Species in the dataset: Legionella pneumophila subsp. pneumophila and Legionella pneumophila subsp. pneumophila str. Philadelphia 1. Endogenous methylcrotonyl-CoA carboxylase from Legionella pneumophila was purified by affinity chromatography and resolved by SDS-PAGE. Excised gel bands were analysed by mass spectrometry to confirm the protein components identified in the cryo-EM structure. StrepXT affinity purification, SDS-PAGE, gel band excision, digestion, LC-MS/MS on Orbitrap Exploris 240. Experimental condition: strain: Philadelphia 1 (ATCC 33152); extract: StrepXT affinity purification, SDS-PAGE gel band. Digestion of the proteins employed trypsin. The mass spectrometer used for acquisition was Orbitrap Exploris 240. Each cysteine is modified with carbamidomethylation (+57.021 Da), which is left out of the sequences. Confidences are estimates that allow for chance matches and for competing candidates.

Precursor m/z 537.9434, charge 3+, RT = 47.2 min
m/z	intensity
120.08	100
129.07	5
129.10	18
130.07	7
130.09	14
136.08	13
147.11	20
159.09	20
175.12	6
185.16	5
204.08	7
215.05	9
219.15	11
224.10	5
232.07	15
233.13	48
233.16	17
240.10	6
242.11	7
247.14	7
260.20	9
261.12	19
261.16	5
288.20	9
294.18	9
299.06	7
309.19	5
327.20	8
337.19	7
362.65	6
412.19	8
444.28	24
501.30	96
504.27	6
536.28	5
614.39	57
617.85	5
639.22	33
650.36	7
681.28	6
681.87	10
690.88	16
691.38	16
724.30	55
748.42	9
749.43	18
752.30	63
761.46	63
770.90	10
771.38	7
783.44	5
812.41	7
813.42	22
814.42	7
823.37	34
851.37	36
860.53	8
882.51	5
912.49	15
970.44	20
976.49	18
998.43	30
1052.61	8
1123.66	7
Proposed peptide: no confident match
Precursor neutral mass: 1610.808 Da